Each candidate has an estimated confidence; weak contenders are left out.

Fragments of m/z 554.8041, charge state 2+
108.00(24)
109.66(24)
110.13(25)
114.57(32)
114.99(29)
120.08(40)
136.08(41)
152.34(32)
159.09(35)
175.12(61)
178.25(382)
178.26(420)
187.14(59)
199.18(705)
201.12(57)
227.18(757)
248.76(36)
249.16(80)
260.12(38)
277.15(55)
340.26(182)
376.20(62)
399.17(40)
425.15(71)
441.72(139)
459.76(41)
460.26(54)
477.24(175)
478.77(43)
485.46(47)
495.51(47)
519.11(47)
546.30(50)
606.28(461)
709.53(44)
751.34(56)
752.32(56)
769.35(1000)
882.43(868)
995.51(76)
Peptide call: LLIYDASSRA (good, 85%)
Modified residues: none | Elemental formula: C49H81N13O16 | Monoisotopic mass: 1107.5924 Da | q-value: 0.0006 | From protein: Immunoglobulin kappa variable 3D-20 (IGKV3D-20, A0A0C4DH25) | Residues: 67-76 | Taxon: Homo sapiens | Measured neutral mass: 1107.594 Da | Specificity: one end was not made by the enzyme | Residues whose order the peaks leave open: D5-A10
Fragment annotation:
769.35,y7
882.43,y8
227.18,b2
199.18,a2
606.28,y6
340.26,b3
441.72,y8++
249.16,IY-CO internal
995.51,y9
751.34,y7-H2O
752.32,y7-NH3
277.15,IY internal
546.30,precursor-NH3++
136.08,Y immonium

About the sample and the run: The sample was obtained from Homo sapiens. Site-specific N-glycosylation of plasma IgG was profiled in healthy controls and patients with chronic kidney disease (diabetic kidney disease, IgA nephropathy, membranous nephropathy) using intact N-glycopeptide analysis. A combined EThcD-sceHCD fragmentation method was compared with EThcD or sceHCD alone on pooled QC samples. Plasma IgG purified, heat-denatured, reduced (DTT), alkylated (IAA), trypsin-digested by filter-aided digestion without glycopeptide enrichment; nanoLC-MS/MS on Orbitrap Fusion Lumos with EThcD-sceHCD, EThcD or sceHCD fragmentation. Experimental condition: material: blood plasma IgG; clinical group: healthy control. Peptides were generated by digestion with trypsin. Acquisition: HCD on Orbitrap Fusion Lumos.